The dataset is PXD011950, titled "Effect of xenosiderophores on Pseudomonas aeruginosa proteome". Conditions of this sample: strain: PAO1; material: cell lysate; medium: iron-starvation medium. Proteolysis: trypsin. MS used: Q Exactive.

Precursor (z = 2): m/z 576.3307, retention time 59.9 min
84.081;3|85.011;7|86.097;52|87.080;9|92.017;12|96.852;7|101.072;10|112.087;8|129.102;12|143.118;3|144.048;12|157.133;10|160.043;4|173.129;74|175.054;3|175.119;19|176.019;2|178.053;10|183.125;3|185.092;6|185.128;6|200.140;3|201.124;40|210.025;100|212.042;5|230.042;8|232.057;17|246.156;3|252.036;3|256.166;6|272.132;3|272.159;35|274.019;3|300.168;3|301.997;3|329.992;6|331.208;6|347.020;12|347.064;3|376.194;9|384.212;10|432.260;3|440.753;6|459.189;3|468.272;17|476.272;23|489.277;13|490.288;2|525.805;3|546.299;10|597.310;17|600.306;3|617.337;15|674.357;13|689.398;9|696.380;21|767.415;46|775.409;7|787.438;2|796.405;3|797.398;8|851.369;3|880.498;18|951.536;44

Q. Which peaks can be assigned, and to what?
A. 86.10 (immonium L/I) | 112.09 (immonium R-NH3) | 157.13 (internal-AL-CO) | 173.13 (a2) | 175.12 (y1) | 185.13 (internal-AL) | 201.12 (b2) | 256.17 (internal-ALA) | 272.16 (b3) | 331.21 (y3) | 384.21 (y7^2) | 440.75 (y8^2) | 468.27 (y4) | 476.27 (y9^2) | 489.28 (b10^2) | 525.81 (y10^2) | 597.31 (y5) | 696.38 (y6) | 767.42 (y7) | 880.50 (y8) | 951.54 (y9)

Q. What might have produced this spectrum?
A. TVALAVEHGVR (confident)

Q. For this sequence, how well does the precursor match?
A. Theory gives m/z 576.3302; the error is then +0.9 ppm.

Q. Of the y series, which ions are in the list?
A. y1, y3, y4, y5, y6, y7, y8, y9 and y10.